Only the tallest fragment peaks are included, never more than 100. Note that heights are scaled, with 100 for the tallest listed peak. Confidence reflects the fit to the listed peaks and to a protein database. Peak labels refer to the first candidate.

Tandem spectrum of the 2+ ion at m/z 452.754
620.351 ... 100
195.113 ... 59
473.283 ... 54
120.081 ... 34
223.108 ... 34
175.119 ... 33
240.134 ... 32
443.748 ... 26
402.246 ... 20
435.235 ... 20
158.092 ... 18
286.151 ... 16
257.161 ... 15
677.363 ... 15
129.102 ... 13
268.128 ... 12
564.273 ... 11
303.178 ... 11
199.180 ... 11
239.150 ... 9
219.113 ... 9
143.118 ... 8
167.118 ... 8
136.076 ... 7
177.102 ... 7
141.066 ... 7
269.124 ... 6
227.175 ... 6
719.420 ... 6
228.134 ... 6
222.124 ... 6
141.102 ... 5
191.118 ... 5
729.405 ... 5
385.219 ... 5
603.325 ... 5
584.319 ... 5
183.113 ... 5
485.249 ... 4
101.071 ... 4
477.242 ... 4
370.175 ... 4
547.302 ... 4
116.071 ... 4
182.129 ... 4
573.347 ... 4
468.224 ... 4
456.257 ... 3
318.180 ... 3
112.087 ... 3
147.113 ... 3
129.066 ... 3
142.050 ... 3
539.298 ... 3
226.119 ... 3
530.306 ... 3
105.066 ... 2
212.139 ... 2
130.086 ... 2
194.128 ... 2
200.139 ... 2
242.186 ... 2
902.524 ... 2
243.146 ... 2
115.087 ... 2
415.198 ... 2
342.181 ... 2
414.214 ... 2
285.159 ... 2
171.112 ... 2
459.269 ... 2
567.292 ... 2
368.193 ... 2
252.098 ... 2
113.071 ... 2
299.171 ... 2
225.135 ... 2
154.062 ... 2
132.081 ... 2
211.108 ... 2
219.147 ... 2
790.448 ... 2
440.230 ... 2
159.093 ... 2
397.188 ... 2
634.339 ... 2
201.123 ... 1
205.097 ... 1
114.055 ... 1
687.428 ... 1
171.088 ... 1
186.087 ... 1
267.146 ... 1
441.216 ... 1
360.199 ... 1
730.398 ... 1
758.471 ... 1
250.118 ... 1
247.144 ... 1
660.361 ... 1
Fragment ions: 175.12 (y1 +R), 303.18 (y2 +Q), 402.25 (y3 +V), 473.28 (y4 +A), 620.35 (y5 +F), 719.42 (y6 +V), 186.09 (b1 +(cam)-Q), 285.16 (b2 +V), 286.15 (y2-NH3), 385.22 (y3-NH3), 456.26 (y4-NH3), 603.33 (y5-NH3), 267.15 (b2-H2O), 268.13 (b2-NH3), 414.21 (b3-H2O), 415.20 (b3-NH3), 485.25 (b4-H2O), 584.32 (b5-H2O), 158.09 (a1), 257.16 (a2), 443.75 (p-H2O²⁺), 143.12 (int(AV-CO)), 171.11 (int(AV)), 191.12 (int(FA-CO)), 200.14 (int(VQ-CO)), 219.11 (int(FA)), 228.13 (int(VQ)), 247.14 (int(VF)), 299.17 (int(AVQ)), 318.18 (int(VFA)), 101.07 (imm(Q)), 112.09 (imm(R-NH3)), 120.08 (imm(F))
Call: (cam)-QVFAVQR
Posterior probability: 85%
Lower-ranked matches: other (confidence 15%)
Molecular formula: C40H65N13O11; Calculated monoisotopic mass: 903.4927 Da; Intensity explained: 53%; Bonds covered: 6 of 6; Protein: Neutrophil elastase (ELANE, P08246); Organism: Homo sapiens; Neutral mass: 903.493 Da; Residues whose order the peaks leave open: none

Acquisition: Species listed for the study: Mycobacterium tuberculosis and Homo sapiens. Sample details: extract: FASP tryptic digest. Proteins were digested with trypsin. How were the spectra acquired? On Q Exactive, using HCD.